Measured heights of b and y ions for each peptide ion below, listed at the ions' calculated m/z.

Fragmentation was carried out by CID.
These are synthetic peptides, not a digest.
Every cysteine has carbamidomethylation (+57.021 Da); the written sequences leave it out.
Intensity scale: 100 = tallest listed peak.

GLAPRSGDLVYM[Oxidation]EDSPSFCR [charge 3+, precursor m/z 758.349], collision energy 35
{242.150, 3} b3
{333.655, 11} y5^2
{335.150, 19} y2
{377.696, 3} b8^2
{434.685, 5} y7^2
{482.218, 11} y3
{483.772, 19} b10^2
{495.304, 5} b5
{499.206, 5} y8^2
{565.304, 25} b11^2
{569.250, 11} y4
{572.724, 25} y9^2
{639.357, 52} b7
{654.255, 79} y10^2
{666.303, 92} y5
{703.789, 57} y11^2
{753.335, 24} y6
{754.384, 6} b8
{804.372, 100} b15^2
{846.356, 2} y14^2
{852.898, 5} b16^2
{867.468, 13} b9
{868.362, 52} y7
{896.415, 14} b17^2
{966.537, 89} b10
{967.922, 48} y16^2
{969.949, 38} b18^2
{997.404, 49} y8
{1016.449, 22} y17^2
{1049.964, 19} b19^2
{1051.967, 5} y18^2
{1129.600, 21} b11
{1144.440, 16} y9
{1276.635, 5} b12
{1307.503, 11} y10
{1607.737, 3} b15

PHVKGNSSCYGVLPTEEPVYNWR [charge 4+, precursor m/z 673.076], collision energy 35
{235.119, 2} b2
{334.187, 1} b3
{360.693, 1} b7^2
{361.198, 5} y2
{369.190, 1} y5^2
{404.209, 1} b8^2
{417.716, 64} y6^2
{429.536, 3} b12^3
{467.231, 1} b13^3
{475.241, 10} y3
{482.238, 5} y7^2
{484.224, 1} b9^2
{533.265, 3} b15^3
{546.759, 3} y8^2
{565.756, 3} b10^2
{576.279, 4} b16^3
{594.267, 4} b11^2
{597.283, 4} y9^2
{619.293, 37} b17^3
{633.347, 2} b6
{638.305, 34} y4
{643.801, 31} b12^2
{645.809, 42} y10^2
{651.644, 10} b18^3
{684.667, 4} b19^3
{700.343, 97} b13^2
{702.351, 4} y11^2
{720.379, 1} b7
{737.373, 7} y5
{739.021, 6} b20^3
{748.869, 3} b14^2
{777.035, 6} b21^3
{780.396, 2} y13^2
{786.039, 2} y20^3
{799.393, 11} b15^2
{807.411, 4} b8
{819.062, 2} y21^3
{834.426, 67} y6
{839.062, 3} b22^3
{863.914, 36} b16^2
{864.748, 12} y22^3
{928.436, 100} b17^2
{963.468, 5} y7
{1026.496, 5} b19^2
{1092.511, 2} y8
{1290.611, 2} y10

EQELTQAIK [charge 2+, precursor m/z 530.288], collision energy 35
{258.108, 8} b2
{260.197, 10} y2
{331.234, 16} y3
{337.216, 1} y6^2
{387.151, 5} b3
{401.737, 4} y7^2
{459.293, 48} y4
{465.766, 5} y8^2
{500.235, 41} b4
{560.340, 100} y5
{601.283, 5} b5
{673.424, 29} y6
{729.341, 4} b6
{800.378, 2} b7
{802.467, 25} y7
{913.463, 6} b8
{930.525, 2} y8

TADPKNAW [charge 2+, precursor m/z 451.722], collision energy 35
{173.092, 38} b2
{205.097, 16} y1
{276.134, 2} y2
{288.119, 41} b3
{308.166, 2} y5^2
{349.677, 1} b7^2
{365.680, 13} y6^2
{518.272, 2} y4
{615.325, 71} y5
{627.310, 3} b6
{698.347, 34} b7
{730.352, 100} y6
{801.389, 2} y7

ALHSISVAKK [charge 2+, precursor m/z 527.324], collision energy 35
{185.128, 2} b2
{275.208, 3} y2
{305.171, 2} b6^2
{322.187, 14} b3
{323.218, 3} y6^2
{346.245, 3} y3
{390.224, 1} b8^2
{409.219, 7} b4
{435.264, 100} y8^2
{445.313, 8} y4
{454.272, 8} b9^2
{491.806, 10} y9^2
{522.303, 2} b5
{532.345, 4} y5
{609.336, 4} b6
{645.429, 13} y6
{708.404, 5} b7
{732.461, 37} y7
{779.441, 12} b8
{869.520, 7} y8
{907.536, 9} b9

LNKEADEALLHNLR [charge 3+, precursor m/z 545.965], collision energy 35
{175.119, 3} y1
{201.627, 2} y3^2
{228.134, 7} b2
{243.140, 5} b4^2
{270.156, 15} y4^2
{288.203, 4} y2
{326.698, 11} y5^2
{356.229, 3} b3
{383.240, 9} y6^2
{400.693, 2} b7^2
{402.246, 23} y3
{418.759, 24} y7^2
{436.211, 5} b8^2
{483.280, 24} y8^2
{485.272, 9} b4
{492.753, 7} b9^2
{539.305, 66} y4
{540.793, 28} y9^2
{556.309, 1} b5
{576.312, 37} y10^2
{617.825, 7} b11^2
{640.833, 72} y11^2
{652.389, 40} y5
{671.336, 17} b6
{674.846, 3} b12^2
{704.881, 100} y12^2
{731.388, 4} b13^2
{761.902, 8} y13^2
{765.473, 11} y6
{800.378, 4} b7
{836.510, 5} y7
{871.416, 14} b8
{965.553, 2} y8
{984.500, 11} b9
{1080.580, 2} y9
{1097.584, 4} b10

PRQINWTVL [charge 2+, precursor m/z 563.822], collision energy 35
{231.170, 13} y2
{254.161, 5} b2
{332.218, 4} y3
{382.220, 3} b3
{398.217, 14} b6^2
{448.741, 38} b7^2
{495.304, 13} b4
{498.275, 100} b8^2
{518.297, 8} y4
{609.347, 20} b5
{632.340, 2} y5
{795.426, 23} b6
{873.483, 1} y7
{896.474, 33} b7
{995.542, 6} b8

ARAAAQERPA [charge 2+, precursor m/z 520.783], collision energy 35
{187.108, 11} y2
{221.132, 6} b5^2
{228.146, 10} b2
{299.183, 9} b3
{300.659, 2} y5^2
{336.177, 2} y6^2
{343.209, 15} y3
{370.220, 5} b4
{371.696, 7} y7^2
{407.214, 29} y8^2
{427.733, 100} b8^2
{441.257, 13} b5
{472.251, 63} y4
{476.260, 10} b9^2
{485.265, 87} y9^2
{569.315, 15} b6
{600.310, 17} y5
{671.347, 18} y6
{698.358, 39} b7
{742.384, 27} y7
{813.421, 48} y8

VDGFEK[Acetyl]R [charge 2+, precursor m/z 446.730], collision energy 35
{175.119, 6} y1
{215.103, 33} b2
{272.124, 6} b3
{339.682, 8} y5^2
{345.224, 18} y2
{397.196, 7} y6^2
{419.193, 18} b4
{474.267, 54} y3
{548.235, 5} b5
{621.336, 10} y4
{678.357, 100} y5
{718.341, 4} b6
{793.384, 23} y6

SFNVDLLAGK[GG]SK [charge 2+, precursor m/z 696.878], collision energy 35
{234.145, 7} y2
{235.108, 6} b2
{349.151, 21} b3
{448.219, 17} b4
{473.272, 2} y8^2
{476.283, 13} y3
{522.806, 3} y9^2
{533.304, 90} y4
{563.246, 12} b5
{580.309, 23} b10^2
{604.341, 100} y5
{623.825, 3} b11^2
{653.362, 6} y11^2
{676.330, 25} b6
{717.425, 59} y6
{789.414, 28} b7
{830.509, 35} y7
{860.451, 26} b8
{917.473, 5} b9
{945.536, 99} y8
{1044.605, 20} y9
{1158.648, 7} y10
{1159.611, 14} b10
{1246.643, 6} b11

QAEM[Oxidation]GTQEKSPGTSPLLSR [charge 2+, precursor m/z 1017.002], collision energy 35
{375.235, 2} y3
{553.743, 2} b10^2
{585.372, 18} y5
{672.404, 12} y6
{773.452, 5} y7
{779.415, 2} y15^2
{829.888, 2} b16^2
{830.473, 12} y8
{852.933, 20} y16^2
{891.351, 5} b8
{917.454, 10} y17^2
{927.526, 100} y9
{952.973, 8} y18^2
{1014.558, 5} y10
{1106.478, 5} b10
{1142.653, 27} y11
{1271.695, 10} y12
{1399.754, 5} y13
{1557.823, 2} y15

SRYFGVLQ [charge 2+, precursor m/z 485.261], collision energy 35
{147.076, 21} y1
{244.140, 4} b2
{260.160, 63} y2
{355.685, 3} b6^2
{359.229, 5} y3
{407.204, 9} b3
{412.227, 11} b7^2
{416.250, 13} y4
{441.745, 5} y7^2
{554.272, 14} b4
{563.319, 5} y5
{611.294, 4} b5
{710.362, 90} b6
{726.382, 5} y6
{823.446, 100} b7

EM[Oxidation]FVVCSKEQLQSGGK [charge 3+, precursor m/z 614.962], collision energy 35
{238.627, 2} y5^2
{277.085, 1} b2
{348.188, 3} y4
{424.154, 1} b3
{476.246, 4} y5
{487.767, 6} y9^2
{523.222, 7} b4
{531.283, 14} y10^2
{563.749, 1} b9^2
{589.330, 8} y6
{660.832, 100} y12^2
{684.320, 1} b11^2
{710.367, 14} y13^2
{717.389, 4} y7
{783.901, 40} y14^2
{846.432, 5} y8
{857.419, 2} y15^2

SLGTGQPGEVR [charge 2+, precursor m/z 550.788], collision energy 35
{175.119, 3} y1
{201.123, 12} b2
{258.145, 4} b3
{274.187, 23} y2
{359.193, 12} b4
{403.230, 2} y3
{416.214, 4} b5
{422.220, 2} y8^2
{450.730, 61} y9^2
{460.251, 3} y4
{507.272, 3} y10^2
{544.273, 8} b6
{557.304, 100} y5
{685.363, 14} y6
{742.384, 41} y7
{827.389, 8} b9
{843.432, 9} y8
{900.453, 44} y9
{926.458, 3} b10